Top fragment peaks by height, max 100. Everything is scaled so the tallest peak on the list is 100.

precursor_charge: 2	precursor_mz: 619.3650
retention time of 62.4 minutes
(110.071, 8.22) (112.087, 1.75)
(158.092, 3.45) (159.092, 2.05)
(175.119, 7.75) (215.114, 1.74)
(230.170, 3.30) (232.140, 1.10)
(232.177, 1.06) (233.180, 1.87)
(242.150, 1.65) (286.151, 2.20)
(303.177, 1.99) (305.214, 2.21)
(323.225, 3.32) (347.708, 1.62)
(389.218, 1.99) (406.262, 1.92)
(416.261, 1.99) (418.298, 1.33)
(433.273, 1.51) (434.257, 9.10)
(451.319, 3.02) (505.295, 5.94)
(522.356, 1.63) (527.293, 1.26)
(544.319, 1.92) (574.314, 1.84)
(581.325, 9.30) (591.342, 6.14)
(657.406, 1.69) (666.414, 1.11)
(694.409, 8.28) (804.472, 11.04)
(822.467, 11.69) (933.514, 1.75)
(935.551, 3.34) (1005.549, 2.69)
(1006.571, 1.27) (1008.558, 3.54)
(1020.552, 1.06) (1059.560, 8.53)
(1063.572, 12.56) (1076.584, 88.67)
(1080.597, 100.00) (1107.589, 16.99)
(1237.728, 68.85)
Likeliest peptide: (tmtpro)-EFIQLAGR, very high, 99%
Modifications: a TMTpro tag on the N-terminus
Calculated monoisotopic mass: 1236.7151 Da
Share of listed intensity explained: 35%
Bonds covered: 7 of 7
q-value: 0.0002
Taxon: Rattus norvegicus
Observed mass: 1236.715 Da
Explained peaks: [(175.119, "y(1)+"), (232.140, "y(2)+"), (303.177, "y(3)+"), (416.261, "y(4)+"), (544.319, "y(5)+"), (657.406, "y(6)+"), (804.472, "y(7)+"), (434.257, "b(1)+"), (581.325, "b(2)+"), (694.409, "b(3)+"), (822.467, "b(4)+"), (935.551, "b(5)+"), (158.092, "y(1)-NH3+"), (215.114, "y(2)-NH3+"), (286.151, "y(3)-NH3+"), (527.293, "y(5)-NH3+"), (406.262, "a(1)+"), (666.414, "a(3)+"), (1237.728, "parent+"), (112.087, "Imm-R-NH3"), (305.214, "whole tag")]

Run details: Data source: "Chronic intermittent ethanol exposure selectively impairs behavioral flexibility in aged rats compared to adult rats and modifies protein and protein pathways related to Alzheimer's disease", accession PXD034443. organism=Rattus norvegicus. Conditions of this sample: material: hippocampus; time: aged (70 weeks old at start); tmt mix: ethanol gavage and water gavage rats; fraction: 6. Digestion: trypsin. Acquisition instrument: Q Exactive HF.